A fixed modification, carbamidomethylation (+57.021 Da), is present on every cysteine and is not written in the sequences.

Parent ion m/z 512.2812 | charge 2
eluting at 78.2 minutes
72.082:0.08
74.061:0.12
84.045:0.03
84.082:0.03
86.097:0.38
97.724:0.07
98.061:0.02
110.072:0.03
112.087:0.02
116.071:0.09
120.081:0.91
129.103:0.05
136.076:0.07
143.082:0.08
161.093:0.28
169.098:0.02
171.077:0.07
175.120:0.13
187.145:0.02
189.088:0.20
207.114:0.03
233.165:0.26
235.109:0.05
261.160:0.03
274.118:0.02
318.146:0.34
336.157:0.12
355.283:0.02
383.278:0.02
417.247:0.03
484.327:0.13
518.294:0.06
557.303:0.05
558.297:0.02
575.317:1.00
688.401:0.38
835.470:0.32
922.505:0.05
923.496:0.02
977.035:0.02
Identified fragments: {"74.061": "a_1", "84.045": "immonium E-H2O", "86.097": "immonium L/I", "112.087": "immonium R-NH3", "120.081": "immonium F", "161.093": "a_2", "171.077": "b_2-H2O", "175.120": "y_1", "189.088": "b_2", "207.114": "int. SF-CO", "233.165": "int. FI-CO", "235.109": "int. SF", "261.160": "int. FI", "318.146": "b_3-H2O", "336.157": "b_3", "417.247": "y_3", "518.294": "y_4", "557.303": "y_5-H2O", "575.317": "y_5", "688.401": "y_6", "835.470": "y_7", "922.505": "y_8"}
Best match: TSFIGTLER
Estimated probability: 99%
PTMs: none
Precursor error: +8.0 ppm
Intensity explained: 86%
Protein match: Septin-type G domain-containing protein (NEMVEDRAFT_v1g240575, A7RTI7)
Protein's organism: Nematostella vectensis
Precursor neutral mass: 1022.548 Da
Order not fixed by the main ion series: L7-E8

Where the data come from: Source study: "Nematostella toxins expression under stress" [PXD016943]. The sample is from Nematostella vectensis. Sample details: material: whole polyps (3 females pooled); strain: North Carolina population; treatment: control (20 °C, normal conditions). Proteolytic enzyme: trypsin. Mass spectrometer: Q Exactive. Fragmentation method: HCD.